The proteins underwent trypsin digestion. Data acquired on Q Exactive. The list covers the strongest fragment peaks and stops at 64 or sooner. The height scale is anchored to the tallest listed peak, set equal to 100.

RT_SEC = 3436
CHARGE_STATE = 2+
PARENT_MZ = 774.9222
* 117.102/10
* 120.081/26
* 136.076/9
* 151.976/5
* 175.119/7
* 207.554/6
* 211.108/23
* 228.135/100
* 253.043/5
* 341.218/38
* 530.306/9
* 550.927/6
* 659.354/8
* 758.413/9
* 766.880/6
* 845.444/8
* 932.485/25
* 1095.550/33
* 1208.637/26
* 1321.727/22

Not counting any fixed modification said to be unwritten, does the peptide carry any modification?
The answer is no.

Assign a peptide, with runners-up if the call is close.
VQLLYSSVENIQR [very strong, 99%]

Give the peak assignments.
136.076 → imm(Y)
175.119 → y1
211.108 → b2-NH3
228.135 → b2
341.218 → b3
530.306 → y4
659.354 → y5
758.413 → y6
845.444 → y7
932.485 → y8
1095.550 → y9
1208.637 → y10
1321.727 → y11

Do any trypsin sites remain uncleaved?
The peptide contains none.

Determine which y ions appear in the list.
y1, y4, y5, y6, y7, y8, y9, y10 and y11.

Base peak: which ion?
m/z 228.135: b2, the first 2 residues (VQ), charge 1+.

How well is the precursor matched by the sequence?
Error -0.6 ppm vs. calculated m/z 774.9227.